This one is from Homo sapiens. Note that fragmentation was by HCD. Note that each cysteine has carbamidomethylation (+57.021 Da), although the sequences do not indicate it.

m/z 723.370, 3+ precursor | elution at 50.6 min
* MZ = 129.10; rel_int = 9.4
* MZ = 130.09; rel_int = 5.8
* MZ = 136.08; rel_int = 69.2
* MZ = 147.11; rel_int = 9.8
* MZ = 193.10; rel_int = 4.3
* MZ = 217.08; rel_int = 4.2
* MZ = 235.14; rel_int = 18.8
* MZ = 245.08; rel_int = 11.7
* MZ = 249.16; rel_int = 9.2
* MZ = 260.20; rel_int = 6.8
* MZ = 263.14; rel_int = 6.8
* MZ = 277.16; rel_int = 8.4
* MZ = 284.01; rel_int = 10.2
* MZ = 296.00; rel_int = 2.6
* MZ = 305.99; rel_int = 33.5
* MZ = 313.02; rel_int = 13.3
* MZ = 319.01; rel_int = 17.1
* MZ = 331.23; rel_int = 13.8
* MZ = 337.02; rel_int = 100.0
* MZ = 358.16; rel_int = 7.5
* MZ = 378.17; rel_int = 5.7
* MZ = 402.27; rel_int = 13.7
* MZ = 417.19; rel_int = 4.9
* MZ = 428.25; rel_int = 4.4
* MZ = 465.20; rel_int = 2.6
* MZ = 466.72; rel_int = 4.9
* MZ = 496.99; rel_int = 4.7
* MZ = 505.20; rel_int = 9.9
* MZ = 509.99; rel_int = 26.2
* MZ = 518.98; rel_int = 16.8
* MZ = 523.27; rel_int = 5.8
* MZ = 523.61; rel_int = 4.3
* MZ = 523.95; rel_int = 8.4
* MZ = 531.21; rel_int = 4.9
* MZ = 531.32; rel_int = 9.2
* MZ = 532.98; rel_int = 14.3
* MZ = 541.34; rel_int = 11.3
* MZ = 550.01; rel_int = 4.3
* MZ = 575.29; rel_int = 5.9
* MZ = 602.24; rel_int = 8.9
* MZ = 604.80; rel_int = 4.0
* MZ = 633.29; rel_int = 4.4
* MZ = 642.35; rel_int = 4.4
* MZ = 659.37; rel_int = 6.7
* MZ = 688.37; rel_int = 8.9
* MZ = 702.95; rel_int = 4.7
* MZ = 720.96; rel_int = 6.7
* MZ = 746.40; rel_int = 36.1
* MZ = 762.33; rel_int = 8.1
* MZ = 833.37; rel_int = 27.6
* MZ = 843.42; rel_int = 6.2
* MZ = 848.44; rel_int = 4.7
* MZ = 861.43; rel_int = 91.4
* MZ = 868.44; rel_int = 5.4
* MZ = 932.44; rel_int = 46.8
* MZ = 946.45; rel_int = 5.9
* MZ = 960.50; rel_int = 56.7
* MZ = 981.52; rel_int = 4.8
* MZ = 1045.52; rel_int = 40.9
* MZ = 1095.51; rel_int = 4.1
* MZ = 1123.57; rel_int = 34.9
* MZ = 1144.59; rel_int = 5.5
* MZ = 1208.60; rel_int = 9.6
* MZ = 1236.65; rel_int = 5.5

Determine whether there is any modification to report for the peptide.
Yes. What should be reported: oxidation on M4.

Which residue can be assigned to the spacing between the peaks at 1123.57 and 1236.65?
Gap 113.08: leucine or isoleucine (L/I), residue mass 113.08.

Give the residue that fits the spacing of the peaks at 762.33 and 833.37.
Subtraction gives 71.04, which matches the residue mass of alanine (A) (71.04).

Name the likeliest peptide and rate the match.
DELM[+15.9949]KEAVLYVDSQEAALK
Confidence in the match: very high

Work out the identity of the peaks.
129.10: y_1-H2O, 130.09: y_1-NH3, 136.08: imm(Y), 147.11: y_1, 217.08: a_2, 235.14: int. YV-CO, 245.08: b_2, 249.16: int. LY-CO, 260.20: y_2, 263.14: int. YV, 277.16: int. LY, 331.23: y_3, 358.16: b_3, 378.17: int. YVD, 402.27: y_4, 417.19: b_7²⁺, 428.25: int. KEAV, 465.20: int. YVDS, 466.72: b_8²⁺, 505.20: b_4, 523.27: b_9²⁺, 531.32: y_5, 604.80: b_10²⁺, 633.29: b_5, 642.35: y_6-NH3, 659.37: y_6, 746.40: y_7, 762.33: b_6, 833.37: b_7, 843.42: y_8-H2O, 861.43: y_8, 868.44: b_8-CH4SO, 932.44: b_8, 960.50: y_9, 981.52: b_9-CH4SO, 1045.52: b_9, 1123.57: y_10, 1144.59: b_10-CH4SO, 1208.60: b_10, 1236.65: y_11